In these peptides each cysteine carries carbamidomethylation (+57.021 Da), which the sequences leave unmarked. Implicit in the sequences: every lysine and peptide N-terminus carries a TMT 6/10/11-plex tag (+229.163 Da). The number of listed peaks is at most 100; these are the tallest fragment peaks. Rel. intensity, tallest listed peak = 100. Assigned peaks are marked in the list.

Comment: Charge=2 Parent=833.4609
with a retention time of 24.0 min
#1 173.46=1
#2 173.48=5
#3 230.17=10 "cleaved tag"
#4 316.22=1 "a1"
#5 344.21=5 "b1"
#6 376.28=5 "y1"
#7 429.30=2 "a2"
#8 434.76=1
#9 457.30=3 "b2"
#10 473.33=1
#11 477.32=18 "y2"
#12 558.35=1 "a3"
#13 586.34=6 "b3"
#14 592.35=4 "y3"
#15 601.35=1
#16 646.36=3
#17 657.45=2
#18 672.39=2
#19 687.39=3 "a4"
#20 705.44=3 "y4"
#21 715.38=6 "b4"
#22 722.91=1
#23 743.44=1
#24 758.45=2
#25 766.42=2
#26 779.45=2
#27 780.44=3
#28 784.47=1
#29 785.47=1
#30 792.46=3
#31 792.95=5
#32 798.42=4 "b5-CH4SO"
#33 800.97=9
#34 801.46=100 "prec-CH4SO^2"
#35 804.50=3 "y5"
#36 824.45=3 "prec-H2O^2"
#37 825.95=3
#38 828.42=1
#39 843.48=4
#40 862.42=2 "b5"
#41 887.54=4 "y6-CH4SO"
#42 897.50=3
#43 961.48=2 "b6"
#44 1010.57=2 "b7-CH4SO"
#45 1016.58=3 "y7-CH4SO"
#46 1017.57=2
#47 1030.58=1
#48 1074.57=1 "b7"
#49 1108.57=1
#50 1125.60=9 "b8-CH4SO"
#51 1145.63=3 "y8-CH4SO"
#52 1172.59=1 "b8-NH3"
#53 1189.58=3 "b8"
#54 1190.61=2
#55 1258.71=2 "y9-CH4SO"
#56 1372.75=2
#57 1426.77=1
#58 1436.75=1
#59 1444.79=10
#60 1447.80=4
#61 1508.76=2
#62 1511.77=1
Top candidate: NLEEM(ox)VLDTK (prob. 99%)
Modified residues: oxidation on M5 | Formula: C66[13C]8H126N14[15N]2O24S | Theoretical neutral mass: 1664.9061 Da | Precursor mass error: +0.7 ppm | Share of listed intensity explained: 70% | Cleavages seen: 9 of 9 | Measured neutral mass: 1664.907 Da | Stretches of unproven order: none

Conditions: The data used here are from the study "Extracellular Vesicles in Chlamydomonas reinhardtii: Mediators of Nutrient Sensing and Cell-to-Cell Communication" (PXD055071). Sample source (organism): Chlamydomonas reinhardtii. The sample: material: extracellular vesicles from culture medium. The digest was prepared with trypsin. The fragmentation method was HCD, and the measurements were made on Orbitrap Fusion.